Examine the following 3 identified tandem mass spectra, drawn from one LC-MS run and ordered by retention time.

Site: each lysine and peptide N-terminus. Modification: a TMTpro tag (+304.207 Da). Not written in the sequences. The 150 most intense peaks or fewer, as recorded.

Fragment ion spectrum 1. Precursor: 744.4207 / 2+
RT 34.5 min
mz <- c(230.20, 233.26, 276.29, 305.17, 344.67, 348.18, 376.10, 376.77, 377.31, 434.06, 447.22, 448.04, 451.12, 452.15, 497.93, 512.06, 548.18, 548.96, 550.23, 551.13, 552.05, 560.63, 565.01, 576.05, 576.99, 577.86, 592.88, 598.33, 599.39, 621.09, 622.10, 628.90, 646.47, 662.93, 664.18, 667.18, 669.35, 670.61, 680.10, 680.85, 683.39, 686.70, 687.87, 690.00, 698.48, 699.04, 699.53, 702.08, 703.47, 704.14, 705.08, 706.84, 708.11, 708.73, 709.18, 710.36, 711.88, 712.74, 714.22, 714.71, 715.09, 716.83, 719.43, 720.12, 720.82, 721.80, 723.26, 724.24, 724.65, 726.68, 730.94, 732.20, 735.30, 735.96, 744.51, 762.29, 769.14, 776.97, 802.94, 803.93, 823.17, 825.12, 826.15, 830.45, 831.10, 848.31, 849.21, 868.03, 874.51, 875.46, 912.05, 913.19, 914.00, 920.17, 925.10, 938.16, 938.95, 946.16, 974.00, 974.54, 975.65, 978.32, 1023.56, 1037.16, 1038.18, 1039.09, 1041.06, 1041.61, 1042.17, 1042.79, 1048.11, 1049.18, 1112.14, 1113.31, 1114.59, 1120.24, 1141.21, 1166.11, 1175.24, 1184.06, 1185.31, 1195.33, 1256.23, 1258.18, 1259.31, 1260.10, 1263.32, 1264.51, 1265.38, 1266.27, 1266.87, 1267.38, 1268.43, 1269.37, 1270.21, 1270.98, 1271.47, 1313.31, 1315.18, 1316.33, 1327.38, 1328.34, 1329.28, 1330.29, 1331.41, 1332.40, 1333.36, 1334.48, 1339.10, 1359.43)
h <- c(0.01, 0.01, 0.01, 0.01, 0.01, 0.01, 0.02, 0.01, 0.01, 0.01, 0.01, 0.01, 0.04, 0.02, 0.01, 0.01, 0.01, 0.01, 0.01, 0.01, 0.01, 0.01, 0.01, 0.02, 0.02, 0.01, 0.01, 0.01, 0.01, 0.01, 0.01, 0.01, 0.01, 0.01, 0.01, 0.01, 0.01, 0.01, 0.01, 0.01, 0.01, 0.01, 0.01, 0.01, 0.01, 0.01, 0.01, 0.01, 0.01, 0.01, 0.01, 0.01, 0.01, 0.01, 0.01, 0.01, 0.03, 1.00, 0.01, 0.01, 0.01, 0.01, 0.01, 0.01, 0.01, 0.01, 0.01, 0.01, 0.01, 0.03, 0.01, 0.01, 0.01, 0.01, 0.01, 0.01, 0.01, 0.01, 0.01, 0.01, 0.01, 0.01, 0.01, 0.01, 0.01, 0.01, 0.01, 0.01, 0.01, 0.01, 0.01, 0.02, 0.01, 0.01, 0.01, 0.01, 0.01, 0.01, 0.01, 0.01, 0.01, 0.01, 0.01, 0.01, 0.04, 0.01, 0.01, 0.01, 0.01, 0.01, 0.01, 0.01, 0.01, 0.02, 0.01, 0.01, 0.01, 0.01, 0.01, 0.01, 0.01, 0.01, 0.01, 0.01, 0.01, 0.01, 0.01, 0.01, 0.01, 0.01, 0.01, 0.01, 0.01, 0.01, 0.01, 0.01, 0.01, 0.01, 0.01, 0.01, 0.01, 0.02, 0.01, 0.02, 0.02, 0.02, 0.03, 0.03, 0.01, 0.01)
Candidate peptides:
1. AAESGM[Oxidation]AVK [90%]
Bond coverage: 1 of 8; Precursor neutral mass: 1486.827 Da; Order taken from the database: A1-V8
Peak identities: y1 (451.12)

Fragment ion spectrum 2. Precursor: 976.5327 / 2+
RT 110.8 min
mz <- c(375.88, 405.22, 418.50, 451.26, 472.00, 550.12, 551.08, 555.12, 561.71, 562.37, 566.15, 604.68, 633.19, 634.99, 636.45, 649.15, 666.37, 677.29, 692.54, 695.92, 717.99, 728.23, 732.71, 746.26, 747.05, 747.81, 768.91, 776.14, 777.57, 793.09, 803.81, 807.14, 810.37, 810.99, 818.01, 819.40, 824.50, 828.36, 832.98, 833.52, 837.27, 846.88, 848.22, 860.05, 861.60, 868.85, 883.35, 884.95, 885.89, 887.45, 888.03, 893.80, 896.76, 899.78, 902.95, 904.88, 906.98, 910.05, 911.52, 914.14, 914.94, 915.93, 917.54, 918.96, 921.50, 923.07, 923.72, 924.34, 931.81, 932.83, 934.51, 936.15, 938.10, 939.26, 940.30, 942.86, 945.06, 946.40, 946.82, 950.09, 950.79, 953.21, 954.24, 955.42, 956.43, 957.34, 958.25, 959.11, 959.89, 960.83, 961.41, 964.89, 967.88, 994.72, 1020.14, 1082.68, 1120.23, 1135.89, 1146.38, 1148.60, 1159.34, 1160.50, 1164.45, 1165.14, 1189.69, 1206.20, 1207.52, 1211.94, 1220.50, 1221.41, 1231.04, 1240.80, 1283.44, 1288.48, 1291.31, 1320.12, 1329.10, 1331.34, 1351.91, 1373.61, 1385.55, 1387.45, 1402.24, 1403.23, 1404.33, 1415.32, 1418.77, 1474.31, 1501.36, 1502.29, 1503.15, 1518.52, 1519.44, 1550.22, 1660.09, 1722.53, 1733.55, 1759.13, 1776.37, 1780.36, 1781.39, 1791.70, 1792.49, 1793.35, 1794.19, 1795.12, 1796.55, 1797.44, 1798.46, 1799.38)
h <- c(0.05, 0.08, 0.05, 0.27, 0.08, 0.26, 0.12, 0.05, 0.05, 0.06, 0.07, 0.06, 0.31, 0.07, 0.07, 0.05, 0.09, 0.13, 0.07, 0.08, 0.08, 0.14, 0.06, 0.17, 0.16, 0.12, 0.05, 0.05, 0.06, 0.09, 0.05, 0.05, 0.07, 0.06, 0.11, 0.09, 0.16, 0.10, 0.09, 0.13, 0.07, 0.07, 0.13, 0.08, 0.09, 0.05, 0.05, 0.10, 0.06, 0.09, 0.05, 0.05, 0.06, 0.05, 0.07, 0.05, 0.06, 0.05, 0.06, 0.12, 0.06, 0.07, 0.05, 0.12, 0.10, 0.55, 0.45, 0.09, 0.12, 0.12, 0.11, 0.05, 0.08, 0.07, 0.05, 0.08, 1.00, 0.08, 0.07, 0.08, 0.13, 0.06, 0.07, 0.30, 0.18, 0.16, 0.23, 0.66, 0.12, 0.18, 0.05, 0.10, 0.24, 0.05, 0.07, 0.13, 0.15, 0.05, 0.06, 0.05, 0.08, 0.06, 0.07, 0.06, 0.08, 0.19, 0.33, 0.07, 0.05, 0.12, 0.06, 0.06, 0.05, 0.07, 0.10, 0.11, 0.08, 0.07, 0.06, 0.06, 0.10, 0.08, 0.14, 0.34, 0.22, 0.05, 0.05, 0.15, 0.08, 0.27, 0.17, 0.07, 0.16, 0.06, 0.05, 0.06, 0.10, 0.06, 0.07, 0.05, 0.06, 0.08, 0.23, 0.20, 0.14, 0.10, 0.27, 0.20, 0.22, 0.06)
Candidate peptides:
1. EQALSYYQDVK [99%]
Bond coverage: 8 of 10; Precursor neutral mass: 1951.051 Da; Order taken from the database: Q8-D9
Peak identities: y1 (451.26); y2 (550.12); y4 (793.09); y9++ (695.92); y10 (1518.52); b3 (633.19); b4 (746.26); b5 (833.52); b7 (1159.34); y9-NH3 (1373.61); b4-H2O (728.23); b9-NH3 (1385.55); y2 M+1 (551.08); b7 M+1 (1160.50)

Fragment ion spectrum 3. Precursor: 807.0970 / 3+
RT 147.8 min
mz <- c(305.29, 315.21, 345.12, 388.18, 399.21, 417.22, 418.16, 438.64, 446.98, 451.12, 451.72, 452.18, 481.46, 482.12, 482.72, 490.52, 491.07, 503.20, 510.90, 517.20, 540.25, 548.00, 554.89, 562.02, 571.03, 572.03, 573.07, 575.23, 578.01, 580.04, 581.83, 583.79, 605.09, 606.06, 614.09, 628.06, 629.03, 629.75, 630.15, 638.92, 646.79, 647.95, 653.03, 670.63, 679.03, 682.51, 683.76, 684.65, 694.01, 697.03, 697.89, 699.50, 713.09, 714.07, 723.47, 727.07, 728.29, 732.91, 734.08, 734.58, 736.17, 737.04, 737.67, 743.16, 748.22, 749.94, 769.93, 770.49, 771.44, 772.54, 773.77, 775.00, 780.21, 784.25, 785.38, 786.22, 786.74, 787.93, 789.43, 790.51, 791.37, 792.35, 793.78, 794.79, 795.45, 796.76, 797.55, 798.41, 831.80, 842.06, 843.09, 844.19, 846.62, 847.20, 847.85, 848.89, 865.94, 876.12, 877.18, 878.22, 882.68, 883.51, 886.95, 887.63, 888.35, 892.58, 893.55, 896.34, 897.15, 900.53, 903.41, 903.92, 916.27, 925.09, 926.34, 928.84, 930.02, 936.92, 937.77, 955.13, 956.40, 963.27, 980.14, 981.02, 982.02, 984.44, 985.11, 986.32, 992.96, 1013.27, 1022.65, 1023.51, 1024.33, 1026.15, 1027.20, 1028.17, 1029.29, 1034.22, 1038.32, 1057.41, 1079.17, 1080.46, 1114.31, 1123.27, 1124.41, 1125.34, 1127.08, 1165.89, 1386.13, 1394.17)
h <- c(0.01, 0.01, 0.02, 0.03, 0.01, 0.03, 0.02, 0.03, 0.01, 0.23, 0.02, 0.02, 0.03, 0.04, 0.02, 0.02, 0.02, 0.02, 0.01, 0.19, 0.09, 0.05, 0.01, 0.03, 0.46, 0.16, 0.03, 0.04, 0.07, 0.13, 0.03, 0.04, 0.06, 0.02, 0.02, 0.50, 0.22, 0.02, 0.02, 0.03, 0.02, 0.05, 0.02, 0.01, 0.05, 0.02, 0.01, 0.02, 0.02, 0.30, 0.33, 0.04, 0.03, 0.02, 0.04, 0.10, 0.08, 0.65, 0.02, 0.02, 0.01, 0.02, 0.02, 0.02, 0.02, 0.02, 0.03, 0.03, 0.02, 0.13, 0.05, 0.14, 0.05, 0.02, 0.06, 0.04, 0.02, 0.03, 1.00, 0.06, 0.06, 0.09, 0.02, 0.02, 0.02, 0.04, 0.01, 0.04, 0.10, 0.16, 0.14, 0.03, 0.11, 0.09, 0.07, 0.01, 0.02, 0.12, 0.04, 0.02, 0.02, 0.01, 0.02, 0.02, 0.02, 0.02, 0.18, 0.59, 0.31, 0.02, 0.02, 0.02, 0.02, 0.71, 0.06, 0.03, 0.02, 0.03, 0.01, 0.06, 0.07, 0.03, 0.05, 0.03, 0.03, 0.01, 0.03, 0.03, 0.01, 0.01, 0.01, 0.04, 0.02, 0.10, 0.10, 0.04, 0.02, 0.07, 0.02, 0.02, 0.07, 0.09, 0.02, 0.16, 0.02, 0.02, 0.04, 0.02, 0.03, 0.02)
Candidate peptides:
1. M[Oxidation]EQATVVSQVAIDVGPEGIR [90%]
Bond coverage: 9 of 19; Precursor neutral mass: 2418.269 Da; Order taken from the database: M1-V6, S8-V10, P16-I19
Peak identities: y5 (571.03); y6 (628.06); y7 (727.07); y8 (842.06); y9 (955.13); y10 (1026.15); b6 (980.14); b7 (1079.17); b7++ (540.25); b10++ (697.03); b11++ (732.91); b12++ (789.43); b14++ (896.34); b15++ (925.09); b19++ (1123.27); b6-NH3 (963.27); b13++ or y17-H2O++ (846.62); y5 M+1 (572.03); y6 M+1 (629.03); b6 M+1 (981.02)

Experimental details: The sample comes from Bacillus phage SPO1. Experimental condition: material: phage-infected cell lysate; extract: soluble protein after heat treatment (PISA); multiplexed conditions: buffer control, 3′3′-cGAMP 200 µM, 3′3′-cGG 200 µM; heat gradient 48–58 °C. Digestion: trypsin. Tandem mass spectra were obtained on Orbitrap Eclipse by means of CID fragmentation. Fragment m/z values are accurate only to about 0.5.